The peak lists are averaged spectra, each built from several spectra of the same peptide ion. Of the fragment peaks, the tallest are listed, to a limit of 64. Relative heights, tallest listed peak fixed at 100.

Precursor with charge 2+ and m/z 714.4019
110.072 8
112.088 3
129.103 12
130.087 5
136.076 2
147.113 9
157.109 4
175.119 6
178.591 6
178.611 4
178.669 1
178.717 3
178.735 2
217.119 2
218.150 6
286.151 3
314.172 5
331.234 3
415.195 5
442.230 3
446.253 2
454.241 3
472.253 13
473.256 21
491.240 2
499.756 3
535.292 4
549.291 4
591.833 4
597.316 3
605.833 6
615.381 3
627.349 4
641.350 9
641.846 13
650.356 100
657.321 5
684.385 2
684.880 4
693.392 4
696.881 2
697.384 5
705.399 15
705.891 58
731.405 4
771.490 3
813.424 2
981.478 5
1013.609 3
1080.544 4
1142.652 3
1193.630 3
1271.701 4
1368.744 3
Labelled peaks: 147.11 -> y1 +K; 218.15 -> y2 +A; 331.23 -> y3 +L; 615.38 -> y6 +GQV; 771.49 -> y7 +R; 1013.61 -> y9 +IE; 1142.65 -> y10 +E; 1271.70 -> y11 +E; 286.15 -> b2 +RE; 415.20 -> b3 +E; 657.32 -> b5 +IE; 813.42 -> b6 +R; 499.76 -> b8 2+ +GQ; 549.29 -> b9 2+ +V; 605.83 -> b10 2+ +L; 641.35 -> b11 2+ +A; 129.10 -> y1-H2O; 130.09 -> y1-NH3; 627.35 -> y11-H2O 2+; 981.48 -> b8-NH3; 491.24 -> b8-NH3 2+; 1080.54 -> b9-NH3; 1193.63 -> b10-NH3; 597.32 -> b10-NH3 2+; 705.40 -> precursor-H2O 2+; 705.89 -> precursor-NH3 2+; 112.09 -> immonium R-NH3; 641.85 -> b11 2+ isotope
Candidate: REEIERGQVLAK
Chance of being right: 0.99
Not ruled out: -
Modifications: none
Chemical formula: C60H106N20O20
Explained intensity: 47%

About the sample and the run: The sample originates from Escherichia coli. How were the ions fragmented? By HCD.